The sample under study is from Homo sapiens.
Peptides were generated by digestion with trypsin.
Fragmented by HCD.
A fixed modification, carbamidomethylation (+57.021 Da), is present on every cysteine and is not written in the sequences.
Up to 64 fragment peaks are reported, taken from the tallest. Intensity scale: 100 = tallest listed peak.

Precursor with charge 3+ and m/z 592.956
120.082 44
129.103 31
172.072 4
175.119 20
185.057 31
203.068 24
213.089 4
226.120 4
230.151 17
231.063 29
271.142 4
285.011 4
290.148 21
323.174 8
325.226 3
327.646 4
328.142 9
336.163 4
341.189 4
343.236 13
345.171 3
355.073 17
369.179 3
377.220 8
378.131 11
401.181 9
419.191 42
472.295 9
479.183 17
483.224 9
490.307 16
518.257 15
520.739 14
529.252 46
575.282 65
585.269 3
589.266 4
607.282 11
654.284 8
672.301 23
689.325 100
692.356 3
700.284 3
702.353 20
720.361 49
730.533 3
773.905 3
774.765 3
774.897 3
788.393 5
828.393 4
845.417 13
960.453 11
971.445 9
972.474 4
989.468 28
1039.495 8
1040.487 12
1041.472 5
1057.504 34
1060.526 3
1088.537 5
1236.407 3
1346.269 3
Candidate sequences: {"DDFTKIPN[+0.9840]GVNGVEDR": 0.99}
Chemical formula: C75H117N21O29; Calculated mass: 1775.8326 Da
Fragment matches:
120.082 44 immonium F
129.103 31 unknown
172.072 4 NG internal
175.119 20 y1+
185.057 31 unknown
203.068 24 a2+
213.089 4 PN[+0.9840] internal
226.120 4 unknown
230.151 17 TK internal
231.063 29 b2+
271.142 4 GVN internal
285.011 4 unknown
290.148 21 y2+
323.174 8 unknown
325.226 3 TKI-H2O internal
327.646 4 unknown
328.142 9 unknown
336.163 4 y6-H2O++
341.189 4 unknown
343.236 13 TKI internal
345.171 3 y6++
355.073 17 unknown
369.179 3 PN[+0.9840]GV internal
377.220 8 FTK internal
378.131 11 b3+
401.181 9 y3-H2O+
419.191 42 y3+
472.295 9 unknown
479.183 17 b4+
483.224 9 PN[+0.9840]GVN internal
490.307 16 FTKI internal
518.257 15 y4+
520.739 14 y10-NH3++
529.252 46 y10++
575.282 65 y5+
585.269 3 unknown
589.266 4 b5-H2O+
607.282 11 b5+
654.284 8 unknown
672.301 23 y6-NH3+
689.325 100 y6+
692.356 3 unknown
700.284 3 unknown
702.353 20 b6-H2O+
720.361 49 b6+
730.533 3 unknown
773.905 3 y14++
774.765 3 unknown
774.897 3 unknown
788.393 5 y7+
828.393 4 y8-NH3+
845.417 13 y8+
960.453 11 y9+
971.445 9 b9-H2O+
972.474 4 unknown
989.468 28 b9+
1039.495 8 y10-H2O+
1040.487 12 y10-NH3+
1041.472 5 unknown
1057.504 34 y10+
1060.526 3 unknown
1088.537 5 b10+
1236.407 3 unknown
1346.269 3 unknown